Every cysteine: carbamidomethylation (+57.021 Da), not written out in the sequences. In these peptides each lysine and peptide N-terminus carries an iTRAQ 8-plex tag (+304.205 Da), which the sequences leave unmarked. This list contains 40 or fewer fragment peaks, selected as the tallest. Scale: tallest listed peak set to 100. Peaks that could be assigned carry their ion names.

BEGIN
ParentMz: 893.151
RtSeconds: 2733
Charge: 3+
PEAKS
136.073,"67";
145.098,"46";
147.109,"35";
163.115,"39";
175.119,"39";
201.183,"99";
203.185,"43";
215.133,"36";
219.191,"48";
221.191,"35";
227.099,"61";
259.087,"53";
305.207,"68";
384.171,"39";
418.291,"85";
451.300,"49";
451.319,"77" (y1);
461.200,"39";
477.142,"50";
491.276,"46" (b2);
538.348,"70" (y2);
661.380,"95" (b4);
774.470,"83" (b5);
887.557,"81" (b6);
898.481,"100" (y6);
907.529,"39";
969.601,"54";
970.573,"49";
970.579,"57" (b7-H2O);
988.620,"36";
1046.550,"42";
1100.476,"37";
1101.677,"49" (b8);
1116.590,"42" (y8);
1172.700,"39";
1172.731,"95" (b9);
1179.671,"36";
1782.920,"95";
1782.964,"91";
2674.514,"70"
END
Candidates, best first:
- GEVALLTIAPEYAFGSSESK (secure, 99%)
PTMs: only the fixed ones
Theoretical neutral mass: 2676.4472 Da
Explained intensity: 34%
Bonds covered: 10 of 19
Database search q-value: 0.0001
Measured neutral mass: 2676.431 Da

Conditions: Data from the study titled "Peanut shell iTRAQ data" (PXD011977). The sample is from Arachis hypogaea. iTRAQ-labelled peptides pooled, fractionated by high-pH (pH 9.8) reversed-phase HPLC on a Prominence system, fractions analysed on a TripleTOF 5600. Conditions of this sample: run type: fraction series; material: shell; extract: high-pH reversed-phase peptide fraction; itraq channels: mixed treatment conditions. Digestion enzyme: trypsin. Spectra were acquired on TripleTOF 5600.